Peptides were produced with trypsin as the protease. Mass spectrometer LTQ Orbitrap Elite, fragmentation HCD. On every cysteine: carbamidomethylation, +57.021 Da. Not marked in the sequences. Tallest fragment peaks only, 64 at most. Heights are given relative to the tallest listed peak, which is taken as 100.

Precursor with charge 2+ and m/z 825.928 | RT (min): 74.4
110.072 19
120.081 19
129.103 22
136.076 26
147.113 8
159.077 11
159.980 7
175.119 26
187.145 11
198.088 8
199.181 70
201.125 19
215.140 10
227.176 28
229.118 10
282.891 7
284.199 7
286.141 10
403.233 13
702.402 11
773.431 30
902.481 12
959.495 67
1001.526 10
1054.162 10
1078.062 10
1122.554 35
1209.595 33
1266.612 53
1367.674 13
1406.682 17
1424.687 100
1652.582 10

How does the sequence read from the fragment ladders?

For precursor m/z 825.928 and charge 2+: neutral mass 1649.841 Da.

y ions, from the C-terminus, starting at water plus a proton (19.018):
y1 175.119: +156.101 = R
y3 403.233: +228.114 = maybe D + L/I, or E + V; order not shown
y5 702.402: +299.169 = maybe L/I + W; order not shown
y6 773.431: +71.029 = A
y7 902.481: +129.050 = E
y8 959.495: +57.014 = G
y9 1122.554: +163.059 = Y
y10 1209.595: +87.041 = S
y11 1266.612: +57.017 = G
y12 1367.674: +101.062 = T
y13 1424.687: +57.013 = G
End of the y ladder to MH+: 226.16 = maybe L/I + L/I

For the b series, read from the N-terminus and start from a proton (1.007):
b2 227.176: +226.169 = maybe L/I + L/I
b3 284.199: +57.023 = G

Together the steps give [226.169 Da]GTGSYGEA[299.169 Da][228.114 Da]R, with each open stretch written as its mass.

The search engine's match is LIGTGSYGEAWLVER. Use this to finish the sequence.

226.169 Da is LI, whose residues add up to 226.168.
299.169 Da is WL, whose residues add up to 299.163.
228.114 Da is VE, whose residues add up to 228.111.
Whole peptide: calculated 1649.841 Da, measured 1649.841.

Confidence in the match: firm, 99%
Peak annotations:
imm Y	136.08
int. GT	159.08
y1	175.12
a2	199.18
int. VE-CO	201.13
b2	227.18
int. VE	229.12
b3	284.20
y3	403.23
y5	702.40
y6	773.43
y7	902.48
y8	959.50
y9	1122.55
y10	1209.60
y11	1266.61
y12	1367.67
y13-H2O	1406.68
y13	1424.69